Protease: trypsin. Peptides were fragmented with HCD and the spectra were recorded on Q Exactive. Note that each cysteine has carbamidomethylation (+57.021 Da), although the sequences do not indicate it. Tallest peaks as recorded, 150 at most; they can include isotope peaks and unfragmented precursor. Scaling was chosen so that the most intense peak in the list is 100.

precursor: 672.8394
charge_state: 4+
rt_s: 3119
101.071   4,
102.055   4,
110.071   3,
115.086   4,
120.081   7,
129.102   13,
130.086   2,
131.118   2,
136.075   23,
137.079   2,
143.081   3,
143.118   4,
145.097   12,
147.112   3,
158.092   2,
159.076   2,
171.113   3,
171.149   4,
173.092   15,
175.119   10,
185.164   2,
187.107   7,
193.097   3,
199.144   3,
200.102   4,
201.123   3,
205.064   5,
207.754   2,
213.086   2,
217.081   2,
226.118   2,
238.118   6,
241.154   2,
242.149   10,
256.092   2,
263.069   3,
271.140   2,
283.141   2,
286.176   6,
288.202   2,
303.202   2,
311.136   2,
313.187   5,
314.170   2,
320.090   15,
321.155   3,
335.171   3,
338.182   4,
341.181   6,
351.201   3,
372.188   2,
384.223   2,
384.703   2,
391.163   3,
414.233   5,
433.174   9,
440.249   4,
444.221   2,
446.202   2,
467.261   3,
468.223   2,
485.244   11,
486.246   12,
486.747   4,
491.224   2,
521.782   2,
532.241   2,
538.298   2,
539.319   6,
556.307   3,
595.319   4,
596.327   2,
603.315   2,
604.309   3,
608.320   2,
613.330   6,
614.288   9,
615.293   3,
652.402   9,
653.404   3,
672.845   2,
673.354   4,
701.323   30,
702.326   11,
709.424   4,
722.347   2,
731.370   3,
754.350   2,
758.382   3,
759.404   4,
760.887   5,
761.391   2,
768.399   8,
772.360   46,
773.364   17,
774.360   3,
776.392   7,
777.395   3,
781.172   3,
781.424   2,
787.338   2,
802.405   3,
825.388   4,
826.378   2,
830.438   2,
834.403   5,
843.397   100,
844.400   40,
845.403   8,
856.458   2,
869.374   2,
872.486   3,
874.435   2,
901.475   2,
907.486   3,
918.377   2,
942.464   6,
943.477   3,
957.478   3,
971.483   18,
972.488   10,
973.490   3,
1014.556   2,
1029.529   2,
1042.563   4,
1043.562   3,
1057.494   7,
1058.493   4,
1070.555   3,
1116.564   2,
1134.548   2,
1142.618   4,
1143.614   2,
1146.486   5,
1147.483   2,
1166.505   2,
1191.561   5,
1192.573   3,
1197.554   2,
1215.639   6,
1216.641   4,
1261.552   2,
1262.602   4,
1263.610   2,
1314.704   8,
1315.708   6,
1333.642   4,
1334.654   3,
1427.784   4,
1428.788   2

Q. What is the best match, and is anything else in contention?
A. TAIQAAGYPDKVVIGM[+15.9949]DVAASEFYR - confident, 99%

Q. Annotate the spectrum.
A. 101.071 -> Imm-Q | 102.055 -> Imm-E | 115.086 -> AA-CO internal | 120.081 -> Imm-F | 136.075 -> Imm-Y | 137.079 -> Imm-Y M+1 | 143.081 -> AA internal | 143.118 -> IG-CO internal | 145.097 -> a2 | 158.092 -> y1-NH3 | 159.076 -> AS internal | 171.113 -> IG internal | 171.149 -> VV-CO internal | 173.092 -> b2 | 175.119 -> y1 | 199.144 -> VV internal | 200.102 -> QA internal | 205.064 -> GM[+15.9949] internal | 213.086 -> PD internal | 217.081 -> SE internal | 242.149 -> IQ internal | 263.069 -> M[+15.9949]D internal | 271.140 -> QAA internal | 286.176 -> b3 | 311.136 -> FY internal | 313.187 -> AIQ internal | 320.090 -> GM[+15.9949]D internal | 321.155 -> y2-NH3 | 338.182 -> y2 | 341.181 -> PDK internal | 384.223 -> AIQA internal | 414.233 -> b4 | 433.174 -> IGM[+15.9949]D internal | 440.249 -> PDKV internal | 467.261 -> b5-H2O | 468.223 -> y3-NH3 | 485.244 -> y3 | 538.298 -> b6-H2O | 539.319 -> PDKVV internal | 556.307 -> b6 | 595.319 -> b7-H2O | 596.327 -> b7-H2O M+1 | 608.320 -> b12++ | 613.330 -> b7 | 614.288 -> y4 | 615.293 -> y4 M+1 | 652.402 -> PDKVVI internal | 653.404 -> PDKVVI internal M+1 | 701.323 -> y5 | 702.326 -> y5 M+1 | 754.350 -> y6-H2O | 758.382 -> b8-H2O | 772.360 -> y6 | 773.364 -> y6 M+1 | 776.392 -> b8 | 777.395 -> b8 M+1 | 825.388 -> y7-H2O | 826.378 -> y7-NH3 | 843.397 -> y7 | 844.400 -> y7 M+1 | 845.403 -> y7 M+2 | 942.464 -> y8 | 1057.494 -> y9 | 1058.493 -> y9 M+1 | 1116.564 -> b11 | 1197.554 -> y11-CH4SO | 1215.639 -> b12 | 1216.641 -> b12 M+1 | 1261.552 -> y11 | 1314.704 -> b13 | 1315.708 -> b13 M+1 | 1427.784 -> b14 | 1428.788 -> b14 M+1

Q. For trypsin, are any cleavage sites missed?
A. The number of missed sites is 1: after K11.

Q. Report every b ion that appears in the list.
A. b2, b3, b4, b6, b7, b8, b11, b12, b13 and b14.

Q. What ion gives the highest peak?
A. The peak at m/z 843.397 is y7: the last 7 residues (AASEFYR), charge 1+.